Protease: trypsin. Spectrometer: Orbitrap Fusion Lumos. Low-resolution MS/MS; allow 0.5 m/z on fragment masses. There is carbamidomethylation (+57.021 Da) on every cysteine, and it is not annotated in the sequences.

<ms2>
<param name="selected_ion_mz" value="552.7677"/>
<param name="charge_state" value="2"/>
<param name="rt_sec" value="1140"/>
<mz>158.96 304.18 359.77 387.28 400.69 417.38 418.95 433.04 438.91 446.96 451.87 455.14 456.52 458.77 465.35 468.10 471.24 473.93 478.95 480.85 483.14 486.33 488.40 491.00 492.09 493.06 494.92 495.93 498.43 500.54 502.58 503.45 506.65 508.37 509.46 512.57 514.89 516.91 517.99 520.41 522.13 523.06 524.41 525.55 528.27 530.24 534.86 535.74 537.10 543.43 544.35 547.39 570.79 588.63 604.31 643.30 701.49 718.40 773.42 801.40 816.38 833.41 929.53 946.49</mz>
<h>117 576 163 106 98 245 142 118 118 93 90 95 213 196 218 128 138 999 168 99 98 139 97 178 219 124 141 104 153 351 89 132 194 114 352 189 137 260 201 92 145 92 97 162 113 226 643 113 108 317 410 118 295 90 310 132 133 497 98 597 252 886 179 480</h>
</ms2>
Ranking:
  SALDNGKDER | 99%
PTMs: none; Theoretical neutral mass: 1103.5207 Da; Precursor mass error: +0.1 ppm; Bond coverage: 7 of 9; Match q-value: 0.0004; Neutral mass: 1103.521 Da; Order not shown by the fragments: K7-D8, E9-R10
Assigned peaks:
158.96  b(2)
304.18  y(2)
359.77  y(6) 2+
387.28  b(4)
417.38  y(7) 2+
473.93  y(8) 2+
509.46  y(9) 2+
530.24  y(4)-NH3 or a(6)
543.43  prec-H2O 2+
547.39  y(4)
604.31  y(5)
718.40  y(6)
801.40  b(8)
816.38  y(7)-NH3
833.41  y(7)
946.49  y(8)